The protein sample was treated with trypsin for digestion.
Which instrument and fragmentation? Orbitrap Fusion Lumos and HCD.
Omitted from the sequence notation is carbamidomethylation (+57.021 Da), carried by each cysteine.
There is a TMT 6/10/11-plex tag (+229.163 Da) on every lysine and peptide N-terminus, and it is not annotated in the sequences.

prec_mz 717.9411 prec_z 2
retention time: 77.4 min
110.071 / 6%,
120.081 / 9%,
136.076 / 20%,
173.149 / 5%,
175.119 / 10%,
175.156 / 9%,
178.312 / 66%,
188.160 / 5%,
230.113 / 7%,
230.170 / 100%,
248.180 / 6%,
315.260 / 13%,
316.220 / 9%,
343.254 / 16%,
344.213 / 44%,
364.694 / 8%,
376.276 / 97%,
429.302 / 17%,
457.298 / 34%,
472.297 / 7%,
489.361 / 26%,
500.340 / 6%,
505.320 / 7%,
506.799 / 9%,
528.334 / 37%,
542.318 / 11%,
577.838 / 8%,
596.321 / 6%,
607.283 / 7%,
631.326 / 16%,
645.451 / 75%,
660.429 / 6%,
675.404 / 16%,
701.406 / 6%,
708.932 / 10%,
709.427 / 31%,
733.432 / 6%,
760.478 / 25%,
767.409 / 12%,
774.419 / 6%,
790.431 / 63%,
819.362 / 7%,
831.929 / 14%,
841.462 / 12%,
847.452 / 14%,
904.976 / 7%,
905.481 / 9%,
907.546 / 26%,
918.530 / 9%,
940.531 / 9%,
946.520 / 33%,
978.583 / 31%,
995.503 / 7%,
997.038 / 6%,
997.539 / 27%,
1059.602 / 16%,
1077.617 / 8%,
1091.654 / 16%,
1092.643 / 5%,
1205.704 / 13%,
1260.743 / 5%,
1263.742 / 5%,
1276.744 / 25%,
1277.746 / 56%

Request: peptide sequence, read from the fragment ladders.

Given a precursor m/z of 717.9411 and a charge of 2+, the neutral mass equals 1433.868 Da.

y ions read from the C-terminal end; the starting point is water plus a proton (19.018):
y1 376.276: +357.258 = K(+229.16)
y2 489.361: +113.085 = L/I
y 645.451: +156.090 = a gap, perhaps R, or G + V
y 760.478: +115.027 = D
y 907.546: +147.068 = F
y 978.583: +71.037 = A
From the last y ion to the intact peptide (MH+): 456.29 = a gap, perhaps A + R, or L/I + N, or Q + V, after taking off the terminal +229.16

For the b series, read from the N-terminus and start from a proton (1.007):
b1 344.213: +343.206 = N with the terminal +229.16
b2 457.298: +113.085 = L/I
b3 528.334: +71.036 = A
b4 675.404: +147.070 = F
b5 790.431: +115.027 = D
b6 847.452: +57.021 = G
b7 946.520: +99.068 = V
b8 1059.602: +113.082 = L/I
Gap between the last b ion and the whole peptide (MH+, less water): 357.26 = K(+229.16)

The peptide matched here is NLAFDGVIK; its mass is calculated as 1433.865 Da. The mass differences alone cannot distinguish L from I.

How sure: confident, 99%
Annotated peaks:
| m/z | ion |
|---|---|
| 376.28 | y1 |
| 489.36 | y2 |
| 645.45 | y4 |
| 760.48 | y5 |
| 907.55 | y6 |
| 978.58 | y7 |
| 344.21 | b1 |
| 457.30 | b2 |
| 528.33 | b3 |
| 675.40 | b4 |
| 790.43 | b5 |
| 847.45 | b6 |
| 946.52 | b7 |
| 1059.60 | b8 |
| 316.22 | a1 |
| 429.30 | a2 |
| 500.34 | a3 |
| 918.53 | a7 |
| 708.93 | prec-H2O++ |
| 709.43 | prec-NH3++ |
| 120.08 | immonium F |
| 230.17 | whole tag |